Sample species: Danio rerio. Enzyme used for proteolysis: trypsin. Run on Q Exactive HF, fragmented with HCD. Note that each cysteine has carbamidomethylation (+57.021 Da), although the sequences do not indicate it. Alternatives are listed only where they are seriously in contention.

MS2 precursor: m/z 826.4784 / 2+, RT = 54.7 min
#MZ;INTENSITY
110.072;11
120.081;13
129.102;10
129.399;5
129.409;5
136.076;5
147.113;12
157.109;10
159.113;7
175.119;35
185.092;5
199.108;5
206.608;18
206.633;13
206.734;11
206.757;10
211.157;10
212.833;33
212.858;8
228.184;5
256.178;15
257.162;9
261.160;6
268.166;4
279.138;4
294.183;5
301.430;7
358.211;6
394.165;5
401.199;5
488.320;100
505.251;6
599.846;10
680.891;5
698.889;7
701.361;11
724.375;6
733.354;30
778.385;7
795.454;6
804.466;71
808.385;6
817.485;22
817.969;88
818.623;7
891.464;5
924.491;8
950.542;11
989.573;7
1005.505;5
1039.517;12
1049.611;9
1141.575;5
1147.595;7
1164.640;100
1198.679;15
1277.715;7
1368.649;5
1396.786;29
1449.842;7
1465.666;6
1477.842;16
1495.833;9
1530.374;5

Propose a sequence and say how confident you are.
#1 RVPTPNVSVVDLTVR	99%

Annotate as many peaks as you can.
175.12 y1, 488.32 y4, 1198.68 y11, 599.85 y11++, 1396.79 y13, 698.89 y13++, 1495.83 y14, 256.18 b2, 950.54 b9, 1049.61 b10, 1164.64 b11, 1277.72 b12, 1477.84 b14, 157.11 y1-H2O, 257.16 y2-NH3, 358.21 y3-NH3, 680.89 b13-H2O++, 228.18 a2, 1449.84 a14, 817.49 precursor-H2O++, 817.97 precursor-NH3++, 199.11 int. PT

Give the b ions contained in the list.
b2, b9, b10, b11, b12 and b14.

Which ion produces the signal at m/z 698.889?
The signal at m/z 698.889 is annotated y13++: the last 13 residues (PTPNVSVVDLTVR), charge 2+.